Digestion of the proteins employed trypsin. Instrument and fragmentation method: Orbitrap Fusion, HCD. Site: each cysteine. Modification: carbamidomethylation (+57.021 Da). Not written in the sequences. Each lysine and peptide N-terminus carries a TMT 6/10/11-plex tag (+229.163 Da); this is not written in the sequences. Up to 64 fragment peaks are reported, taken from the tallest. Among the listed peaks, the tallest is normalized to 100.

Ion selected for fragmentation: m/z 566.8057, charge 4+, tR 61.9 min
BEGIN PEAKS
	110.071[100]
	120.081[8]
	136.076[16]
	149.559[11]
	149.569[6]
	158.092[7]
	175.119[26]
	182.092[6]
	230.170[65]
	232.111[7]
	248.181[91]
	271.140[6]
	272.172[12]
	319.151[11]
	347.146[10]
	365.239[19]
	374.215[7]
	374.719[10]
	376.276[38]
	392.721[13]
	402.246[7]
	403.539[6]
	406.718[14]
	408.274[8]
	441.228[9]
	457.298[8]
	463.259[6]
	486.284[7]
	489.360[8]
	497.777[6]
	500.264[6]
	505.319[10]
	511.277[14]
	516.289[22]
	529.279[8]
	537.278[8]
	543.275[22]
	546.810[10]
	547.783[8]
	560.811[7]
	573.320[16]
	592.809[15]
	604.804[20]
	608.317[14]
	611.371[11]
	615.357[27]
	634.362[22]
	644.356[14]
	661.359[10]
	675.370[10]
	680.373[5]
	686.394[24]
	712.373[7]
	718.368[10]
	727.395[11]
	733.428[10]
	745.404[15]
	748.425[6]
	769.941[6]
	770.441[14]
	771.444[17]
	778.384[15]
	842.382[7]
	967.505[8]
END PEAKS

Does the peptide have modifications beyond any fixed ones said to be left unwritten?
Yes. Reportable: oxidation on M3.

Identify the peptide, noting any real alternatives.
INM(+15.99)AHLCVIGSHAVNGVAR (confidence 99%)

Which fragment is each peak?
- imm H, 110.071
- whole tag, 230.170
- y6, 615.357
- y1, 175.119
- y7, 686.394
- b7^2, 543.275
- y5, 516.289
- b8^2, 592.809
- b5^2, 406.718
- b4-CH4SO, 611.371
- b4, 675.370
- y10, 967.505
- b2, 457.298
- y4, 402.246
- b11-H2O^2, 712.373
- y1-NH3, 158.092
- internal VNG, 271.140
- b6^2, 463.259
- b5-CH4SO, 748.425

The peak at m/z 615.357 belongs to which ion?
The ion observed at m/z 615.357 is y6. It represents the last 6 residues (VNGVAR), charge 1+.

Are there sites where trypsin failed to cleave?
Missed cleavages: none.

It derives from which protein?
Alpha-1,4 glucan phosphorylase (PYGB, A0A5G2QWP3), residues 445 to 463; number of other genes with the same peptide: 14.

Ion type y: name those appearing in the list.
y1, y4, y5, y6, y7 and y10.